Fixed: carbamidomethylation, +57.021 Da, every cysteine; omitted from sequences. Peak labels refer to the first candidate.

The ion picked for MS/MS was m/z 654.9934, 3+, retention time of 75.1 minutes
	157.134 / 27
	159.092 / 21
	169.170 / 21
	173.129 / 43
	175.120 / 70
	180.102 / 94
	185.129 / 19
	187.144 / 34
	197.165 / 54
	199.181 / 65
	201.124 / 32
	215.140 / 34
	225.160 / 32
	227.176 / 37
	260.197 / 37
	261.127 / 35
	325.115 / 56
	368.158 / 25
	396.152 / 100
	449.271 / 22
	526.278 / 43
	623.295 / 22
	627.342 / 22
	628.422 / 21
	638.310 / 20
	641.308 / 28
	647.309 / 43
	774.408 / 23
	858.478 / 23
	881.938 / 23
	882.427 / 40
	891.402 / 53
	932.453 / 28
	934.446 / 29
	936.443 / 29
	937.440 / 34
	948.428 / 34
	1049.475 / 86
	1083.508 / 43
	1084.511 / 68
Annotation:
173.129  a2
201.124  b2
260.197  y2
881.938  y16++
932.453  y17++
Call: VTDDDKAKMEEALDAAIK
Confidence in the match: low, 60%
Runners-up: VTNKQICAGGLAGRDSCR - very low, 15%; other - very low, 25%
More than one peptide fits the precursor and some of the fragments.

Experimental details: Source organism: Bombyx mori. Sample details: material: whole animal; time: pupa, day 3 post-pupation; stage: pupa. Digestion enzyme: trypsin. These are HCD spectra acquired on Orbitrap Exploris 480.